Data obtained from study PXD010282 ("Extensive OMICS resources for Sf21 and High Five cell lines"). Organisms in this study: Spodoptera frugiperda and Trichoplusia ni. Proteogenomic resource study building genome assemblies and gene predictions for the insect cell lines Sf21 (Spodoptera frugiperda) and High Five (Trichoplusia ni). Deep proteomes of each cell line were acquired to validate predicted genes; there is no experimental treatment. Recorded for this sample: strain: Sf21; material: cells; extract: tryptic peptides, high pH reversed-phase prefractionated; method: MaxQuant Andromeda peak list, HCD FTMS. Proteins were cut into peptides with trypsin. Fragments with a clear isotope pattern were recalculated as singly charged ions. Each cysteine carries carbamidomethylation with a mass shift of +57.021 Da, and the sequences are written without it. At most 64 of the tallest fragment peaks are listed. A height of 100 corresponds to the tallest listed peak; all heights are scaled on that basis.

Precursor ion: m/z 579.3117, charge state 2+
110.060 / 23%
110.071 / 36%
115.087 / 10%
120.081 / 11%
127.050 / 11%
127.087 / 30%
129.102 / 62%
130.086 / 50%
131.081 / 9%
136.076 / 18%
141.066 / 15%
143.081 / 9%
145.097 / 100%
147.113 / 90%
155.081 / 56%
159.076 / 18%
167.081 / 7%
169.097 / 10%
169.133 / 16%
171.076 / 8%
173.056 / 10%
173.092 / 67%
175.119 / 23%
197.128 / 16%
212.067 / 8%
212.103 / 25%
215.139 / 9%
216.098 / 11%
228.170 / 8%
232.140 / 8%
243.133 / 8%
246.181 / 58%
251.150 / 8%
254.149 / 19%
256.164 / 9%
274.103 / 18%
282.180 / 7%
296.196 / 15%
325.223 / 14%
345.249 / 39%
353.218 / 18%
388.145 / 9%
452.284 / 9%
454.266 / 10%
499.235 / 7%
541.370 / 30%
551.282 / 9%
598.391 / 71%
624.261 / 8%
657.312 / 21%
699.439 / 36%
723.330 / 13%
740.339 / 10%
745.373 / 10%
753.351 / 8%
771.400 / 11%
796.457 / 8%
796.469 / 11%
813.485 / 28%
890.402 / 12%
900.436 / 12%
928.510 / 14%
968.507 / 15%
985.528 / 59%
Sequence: ATGDNTGPVVVK (confident, 99%)
Chemical formula: C49H84N14O18 | Calculated monoisotopic mass: 1156.6088 Da | Precursor error: +0.0 ppm | Matched intensity: 70% | Backbone bonds with an ion: 9 of 11 | Protein: CDGSH iron-sulfur domain-containing protein 2 homologue (LOC118268411, A0A2H1VQV6) | Position in protein: 116-127 | Observed mass: 1156.609 Da
Fragment assignments:
mz,ion
147.113,y1
246.181,y2
345.249,y3
541.370,y5
598.391,y6
699.439,y7
813.485,y8
928.510,y9
985.528,y10
173.092,b2
129.102,y1-18
130.086,y1-17
228.170,y2-18
796.457,y8-17
968.507,y10-17
155.081,b2-18
212.103,b3-18
145.097,a2
131.081,internal TG-28
141.066,internal TG-18
159.076,internal TG
169.133,internal PV-28
173.056,internal GD
197.128,internal PV
216.098,internal NT
254.149,internal GPV
274.103,internal TGD
296.196,internal PVV
353.218,internal GPVV
388.145,internal TGDN